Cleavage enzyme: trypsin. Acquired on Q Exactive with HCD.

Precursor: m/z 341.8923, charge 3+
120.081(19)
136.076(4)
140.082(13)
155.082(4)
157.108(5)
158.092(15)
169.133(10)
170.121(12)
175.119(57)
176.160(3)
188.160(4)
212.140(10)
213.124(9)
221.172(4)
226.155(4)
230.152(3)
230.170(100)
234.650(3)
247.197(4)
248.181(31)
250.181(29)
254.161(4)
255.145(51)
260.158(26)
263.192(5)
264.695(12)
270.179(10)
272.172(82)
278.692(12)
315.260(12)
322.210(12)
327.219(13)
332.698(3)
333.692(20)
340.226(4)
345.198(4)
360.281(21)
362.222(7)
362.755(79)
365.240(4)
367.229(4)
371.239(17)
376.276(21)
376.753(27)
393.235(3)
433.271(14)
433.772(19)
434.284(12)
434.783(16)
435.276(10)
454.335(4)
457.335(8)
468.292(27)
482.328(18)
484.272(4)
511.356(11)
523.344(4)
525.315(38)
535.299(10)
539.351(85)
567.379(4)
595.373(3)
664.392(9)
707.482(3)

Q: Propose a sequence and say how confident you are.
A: (tmt)-LRGPVPR, confident, 99%

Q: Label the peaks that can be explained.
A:
m/z 155.082: int(GP)
m/z 157.108: y1-H2O
m/z 158.092: y1-NH3
m/z 175.119: y1
m/z 230.170: intact tag
m/z 234.650: y4++
m/z 250.181: b2++
m/z 254.161: y2-H2O
m/z 255.145: y2-NH3
m/z 270.179: b3-NH3++
m/z 272.172: y2
m/z 278.692: b3++
m/z 315.260: a1
m/z 327.219: b4++
m/z 332.698: y6-NH3++
m/z 371.239: y3
m/z 376.753: b5++
m/z 468.292: y4
m/z 482.328: b2-NH3
m/z 525.315: y5
m/z 539.351: b3-NH3
m/z 664.392: y6-NH3

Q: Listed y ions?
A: y1, y2, y3, y4 and y5.

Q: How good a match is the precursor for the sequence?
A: Theoretical m/z 341.8923; mass error -0.1 ppm.